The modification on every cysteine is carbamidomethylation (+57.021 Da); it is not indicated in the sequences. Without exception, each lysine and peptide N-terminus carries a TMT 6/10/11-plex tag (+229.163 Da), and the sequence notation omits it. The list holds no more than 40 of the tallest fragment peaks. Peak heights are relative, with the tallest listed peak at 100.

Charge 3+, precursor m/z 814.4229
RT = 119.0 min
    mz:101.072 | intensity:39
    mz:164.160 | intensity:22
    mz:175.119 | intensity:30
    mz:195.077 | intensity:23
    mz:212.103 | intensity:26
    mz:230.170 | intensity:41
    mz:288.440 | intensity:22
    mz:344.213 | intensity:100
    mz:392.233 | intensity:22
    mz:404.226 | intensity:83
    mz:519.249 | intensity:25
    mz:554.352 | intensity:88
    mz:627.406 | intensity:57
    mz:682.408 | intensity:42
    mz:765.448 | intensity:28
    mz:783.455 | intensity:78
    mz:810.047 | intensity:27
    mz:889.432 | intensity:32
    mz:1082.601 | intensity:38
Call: NPLQTLEGIQQTIQEDTQR 90%
Elemental formula: C100[13C]4H174N29[15N]O37; Precursor error: -12.0 ppm; Matched intensity: 76%; Bond coverage: 9 of 18; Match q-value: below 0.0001; From protein: Fibronectin (fn1b, A2CEW3); Residues: 1809-1827; Organism: Danio rerio; Neutral mass: 2440.247 Da; Order taken from the database: P2-L3, L6-G8, I9-T12, I13-E15, T17-Q18
Assigned peaks: Imm-Q = 101.072, y1 = 175.119, cleaved tag = 230.170, b1 = 344.213, y3 = 404.226, y4 = 519.249, b3 = 554.352, b4 = 682.408, b5-H2O = 765.448, b5 = 783.455, y7 = 889.432, b8 = 1082.601

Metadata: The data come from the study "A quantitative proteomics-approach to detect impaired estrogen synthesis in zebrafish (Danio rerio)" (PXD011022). Material from Danio rerio was analysed. Sample details: material: testis; time: 21 days exposure. The sample was digested using trypsin. Acquisition was done on Q Exactive.